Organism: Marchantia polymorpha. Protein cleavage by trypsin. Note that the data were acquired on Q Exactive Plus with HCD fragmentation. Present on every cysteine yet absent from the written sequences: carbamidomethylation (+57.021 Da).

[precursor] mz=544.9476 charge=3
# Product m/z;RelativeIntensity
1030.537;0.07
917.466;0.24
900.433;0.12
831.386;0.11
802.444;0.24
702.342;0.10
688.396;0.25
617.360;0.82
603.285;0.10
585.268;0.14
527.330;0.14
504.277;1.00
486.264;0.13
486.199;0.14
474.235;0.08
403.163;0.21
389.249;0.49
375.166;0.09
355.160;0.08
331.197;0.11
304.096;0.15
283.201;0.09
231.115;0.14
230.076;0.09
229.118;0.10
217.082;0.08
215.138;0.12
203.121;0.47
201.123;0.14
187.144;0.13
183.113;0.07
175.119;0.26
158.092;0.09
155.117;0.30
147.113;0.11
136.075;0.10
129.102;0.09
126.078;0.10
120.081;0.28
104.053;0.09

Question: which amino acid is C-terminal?
Residue: arginine (R).

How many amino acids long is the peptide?
Number of residues: 15.

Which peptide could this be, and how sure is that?
VMGDVTLDNALDTLR (confident, 99%)

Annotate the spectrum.
imm. M at 104.053; y1-NH3 at 158.092; y1 at 175.119; internal-VT-H2O at 183.113; internal-TL-CO at 187.144; internal-VT at 201.123; a2 at 203.121; internal-TL at 215.138; internal-DT at 217.082; internal-LD at 229.118; internal-DN at 230.076; b2 at 231.115; internal-MGD at 304.096; a4 at 375.166; y3 at 389.249; b4 at 403.163; y4-H2O at 486.264; y4 at 504.277; b6-H2O at 585.268; b6 at 603.285; y5 at 617.360; y6 at 688.396; y7 at 802.444; b8 at 831.386; y8-NH3 at 900.433; y8 at 917.466

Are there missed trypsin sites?
The peptide contains none.

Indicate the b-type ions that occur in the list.
b2, b4, b6 and b8.